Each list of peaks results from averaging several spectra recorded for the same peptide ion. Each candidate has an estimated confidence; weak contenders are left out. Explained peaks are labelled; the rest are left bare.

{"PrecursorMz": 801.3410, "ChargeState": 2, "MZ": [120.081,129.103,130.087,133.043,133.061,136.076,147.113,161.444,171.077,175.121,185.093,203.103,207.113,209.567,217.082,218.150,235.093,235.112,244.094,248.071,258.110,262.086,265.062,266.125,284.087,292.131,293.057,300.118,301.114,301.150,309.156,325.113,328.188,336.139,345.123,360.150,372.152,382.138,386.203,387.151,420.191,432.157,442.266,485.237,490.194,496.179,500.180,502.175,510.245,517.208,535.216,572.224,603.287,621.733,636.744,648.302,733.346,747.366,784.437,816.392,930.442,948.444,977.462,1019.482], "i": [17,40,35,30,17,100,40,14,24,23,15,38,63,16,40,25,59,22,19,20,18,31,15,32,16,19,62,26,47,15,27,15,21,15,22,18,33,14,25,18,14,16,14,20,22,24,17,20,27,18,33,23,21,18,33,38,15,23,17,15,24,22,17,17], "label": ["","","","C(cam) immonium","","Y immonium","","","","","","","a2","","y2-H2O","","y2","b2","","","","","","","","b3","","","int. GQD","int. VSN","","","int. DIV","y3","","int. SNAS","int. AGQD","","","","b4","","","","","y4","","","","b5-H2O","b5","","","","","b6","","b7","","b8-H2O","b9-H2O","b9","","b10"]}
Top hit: YAGQDIVSNASC[+57.0215]TTN[+0.9840] 99%
Formula: C64H100N18O28S
Protein's organism: Escherichia coli

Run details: Sample: Escherichia coli. Spectra were acquired by HCD fragmentation.